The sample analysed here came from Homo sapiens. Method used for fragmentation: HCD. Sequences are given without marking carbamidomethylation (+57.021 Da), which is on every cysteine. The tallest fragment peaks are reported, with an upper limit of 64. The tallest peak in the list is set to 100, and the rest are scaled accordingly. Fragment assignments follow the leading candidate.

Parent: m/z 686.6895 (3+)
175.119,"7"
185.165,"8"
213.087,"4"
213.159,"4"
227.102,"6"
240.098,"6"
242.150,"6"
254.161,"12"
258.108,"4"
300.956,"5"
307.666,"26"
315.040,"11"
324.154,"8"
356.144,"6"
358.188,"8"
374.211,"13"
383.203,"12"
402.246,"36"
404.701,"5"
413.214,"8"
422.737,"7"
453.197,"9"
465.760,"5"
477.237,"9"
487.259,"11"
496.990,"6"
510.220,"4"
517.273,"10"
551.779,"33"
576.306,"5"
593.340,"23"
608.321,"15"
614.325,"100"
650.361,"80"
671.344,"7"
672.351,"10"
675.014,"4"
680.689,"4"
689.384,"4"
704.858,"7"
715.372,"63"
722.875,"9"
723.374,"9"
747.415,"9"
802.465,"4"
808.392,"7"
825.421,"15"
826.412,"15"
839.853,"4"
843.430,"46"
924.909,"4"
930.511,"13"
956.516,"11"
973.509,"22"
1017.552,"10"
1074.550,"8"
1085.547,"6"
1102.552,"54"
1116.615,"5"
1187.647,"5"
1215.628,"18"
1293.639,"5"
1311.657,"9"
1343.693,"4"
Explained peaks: 614.325 y6+ | 650.361 b6+ | 715.372 y7+ | 1102.552 b10+ | 843.430 y8+ | 402.246 y4+ | 551.779 b10++ | 307.666 y6++ | 593.340 b5+ | 973.509 b9+ | 1215.628 b11+ | 608.321 b11++ | 826.412 y8-NH3+ | 825.421 y8-H2O+ | 374.211 b7++ | 254.161 b2+ | 383.203 b3+ | 956.516 y9+ | 487.259 b9++ | 672.351 b12++ | 517.273 y5+ | 723.374 b13++ M+1 | 453.197 PPEE internal | 722.875 b13++ | 1311.657 y12+ | 747.415 b7+ | 1074.550 a10+ | 358.188 y7++ | 413.214 y8-H2O++ | 324.154 PEP internal | 175.119 y1+ | 704.858 y13++ | 422.737 b8++ | 227.102 PE internal | 356.144 PEE internal | 242.150 LQ internal | 1187.647 a11+ | 1293.639 y12-H2O+ | 213.087 PD internal | 680.689 precursor-H2O+++ | 1343.693 b12+
Leading candidate: RPEPLGPPEELQTPDGAVR
Confidence: high
Formula: C89H144N26O30; Precursor error: -3.6 ppm; Explained intensity: 84%; Protein: Tigger transposable element-derived protein 5 (TIGD5, Q53EQ6); Observed mass: 2057.047 Da